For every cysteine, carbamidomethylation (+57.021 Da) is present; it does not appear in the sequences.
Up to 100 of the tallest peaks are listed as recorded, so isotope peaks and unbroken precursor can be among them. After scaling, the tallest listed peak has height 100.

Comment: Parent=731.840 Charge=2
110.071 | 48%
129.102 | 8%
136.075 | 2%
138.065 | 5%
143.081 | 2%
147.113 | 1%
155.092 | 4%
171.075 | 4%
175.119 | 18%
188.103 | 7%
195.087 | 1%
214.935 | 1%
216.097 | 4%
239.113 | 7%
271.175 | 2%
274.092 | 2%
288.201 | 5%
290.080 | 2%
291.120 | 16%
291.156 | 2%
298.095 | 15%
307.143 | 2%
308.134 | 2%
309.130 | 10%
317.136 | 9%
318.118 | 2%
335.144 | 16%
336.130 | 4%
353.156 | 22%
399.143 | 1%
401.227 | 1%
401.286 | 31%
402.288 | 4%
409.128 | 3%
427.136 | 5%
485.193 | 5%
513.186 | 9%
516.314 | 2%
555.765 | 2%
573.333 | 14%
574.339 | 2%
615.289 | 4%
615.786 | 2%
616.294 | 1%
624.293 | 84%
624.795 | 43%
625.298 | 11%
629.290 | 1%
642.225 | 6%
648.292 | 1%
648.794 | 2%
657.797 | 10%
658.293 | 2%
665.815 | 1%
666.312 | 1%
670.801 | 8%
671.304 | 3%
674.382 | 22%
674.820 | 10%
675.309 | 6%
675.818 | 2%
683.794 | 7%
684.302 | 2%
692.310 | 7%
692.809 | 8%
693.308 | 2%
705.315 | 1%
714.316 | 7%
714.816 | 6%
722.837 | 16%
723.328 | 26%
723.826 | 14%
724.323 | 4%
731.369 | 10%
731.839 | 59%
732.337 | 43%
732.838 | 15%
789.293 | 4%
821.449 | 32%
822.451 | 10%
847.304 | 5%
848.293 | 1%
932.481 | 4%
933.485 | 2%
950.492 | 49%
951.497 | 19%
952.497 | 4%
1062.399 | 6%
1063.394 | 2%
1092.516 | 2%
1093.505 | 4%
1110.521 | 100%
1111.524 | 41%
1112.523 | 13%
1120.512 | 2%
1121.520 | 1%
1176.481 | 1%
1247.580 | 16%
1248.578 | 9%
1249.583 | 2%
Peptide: NTHCEFTGDILR (prob. 99%)
PTMs: only the fixed ones; Elemental formula: C61H95N19O21S; Intensity explained: 84%; Cleavages seen: 11 of 11; Source protein: Vacuolar proton pump subunit B (A0A7M7QG82); Neutral mass: 1461.665 Da
Labelled peaks: 110.071: H immonium, 175.119: y1, 188.103: a2, 216.097: b2, 239.113: internal TH, 271.175: y2-NH3, 288.201: y2, 290.080: internal CE, 298.095: internal HC, 335.144: b3-H2O, 336.130: b3-NH3, 353.156: b3, 399.143: internal THC, 401.286: y3, 402.288: y3 13C, 409.128: internal HCE-H2O, 427.136: internal HCE, 485.193: a4, 513.186: b4, 516.314: y4, 555.765: y9²⁺, 573.333: y5, 574.339: y5 13C, 615.289: y10-H2O²⁺, 615.786: y10-H2O²⁺ 13C, 624.293: y10²⁺, 624.795: y10²⁺ 13C, 625.298: y10²⁺ 13C2, 642.225: b5, 665.815: y11-H2O²⁺, 666.312: y11-H2O²⁺ 13C, 674.382: y6, 674.820: y11²⁺, 722.837: prec-H2O²⁺, 723.328: prec-NH3²⁺, 723.826: prec-NH3²⁺ 13C, 724.323: prec-NH3²⁺ 13C2, 731.839: prec²⁺, 732.337: prec²⁺ 13C, 732.838: prec²⁺ 13C2, 789.293: b6, 821.449: y7, 822.451: y7 13C, 932.481: y8-H2O, 933.485: y8-H2O 13C, 950.492: y8, 951.497: y8 13C, 952.497: y8 13C2, 1062.399: b9, 1063.394: b9 13C, 1092.516: y9-H2O, 1093.505: y9-NH3, 1110.521: y9, 1111.524: y9 13C, 1112.523: y9 13C2, 1247.580: y10, 1248.578: y10 13C, 1249.583: y10 13C2

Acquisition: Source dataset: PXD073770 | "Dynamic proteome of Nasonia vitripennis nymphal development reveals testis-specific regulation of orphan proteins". Source organism: Nasonia vitripennis. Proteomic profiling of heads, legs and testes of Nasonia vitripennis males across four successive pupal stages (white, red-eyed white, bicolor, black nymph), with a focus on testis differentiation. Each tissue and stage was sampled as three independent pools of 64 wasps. The digesting enzyme was trypsin. Instrument used: Q Exactive HF.